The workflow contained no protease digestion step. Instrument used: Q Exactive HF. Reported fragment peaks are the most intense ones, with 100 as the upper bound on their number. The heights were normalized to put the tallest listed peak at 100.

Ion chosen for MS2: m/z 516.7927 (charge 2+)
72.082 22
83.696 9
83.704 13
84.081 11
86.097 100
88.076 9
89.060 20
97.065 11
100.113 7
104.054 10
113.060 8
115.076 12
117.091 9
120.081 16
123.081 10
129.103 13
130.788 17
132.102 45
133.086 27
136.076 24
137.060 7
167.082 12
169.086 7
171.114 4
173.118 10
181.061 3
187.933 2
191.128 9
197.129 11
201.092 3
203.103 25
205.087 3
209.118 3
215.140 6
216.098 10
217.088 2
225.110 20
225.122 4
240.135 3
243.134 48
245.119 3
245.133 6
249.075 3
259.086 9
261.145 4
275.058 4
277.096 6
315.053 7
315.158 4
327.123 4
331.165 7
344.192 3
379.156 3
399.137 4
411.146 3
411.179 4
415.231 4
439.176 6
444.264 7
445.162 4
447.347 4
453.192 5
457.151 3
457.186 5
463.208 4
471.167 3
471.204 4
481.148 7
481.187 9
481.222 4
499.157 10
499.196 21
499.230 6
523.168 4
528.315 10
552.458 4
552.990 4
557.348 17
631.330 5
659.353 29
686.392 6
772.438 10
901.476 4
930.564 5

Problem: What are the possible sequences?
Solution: SQKALMLEL
Certainty: strong

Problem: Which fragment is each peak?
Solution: 86.10: immonium L/I | 243.13: y2-H2O+ | 132.10: y1+ | 659.35: b6+ | 84.08: immonium K-NH3 | 772.44: b7+ | 216.10: b2+ | 528.32: b5+ | 104.05: immonium M | 444.26: int KALM | 901.48: b8+ | 415.23: b4+ | 261.15: y2+ | 344.19: b3+

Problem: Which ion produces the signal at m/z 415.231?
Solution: The peak at m/z 415.231 is b4+: the first 4 residues (SQKA), charge 1+.

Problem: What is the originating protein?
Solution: Ubiquitin-conjugating enzyme E2 R2 (UBE2R2, Q712K3), residues 9 to 17.

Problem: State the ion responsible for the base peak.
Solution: You are looking at immonium L/I at m/z 86.097, which corresponds to the immonium ion of leucine or isoleucine.

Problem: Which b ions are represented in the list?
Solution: b2, b3, b4, b5, b6, b7 and b8.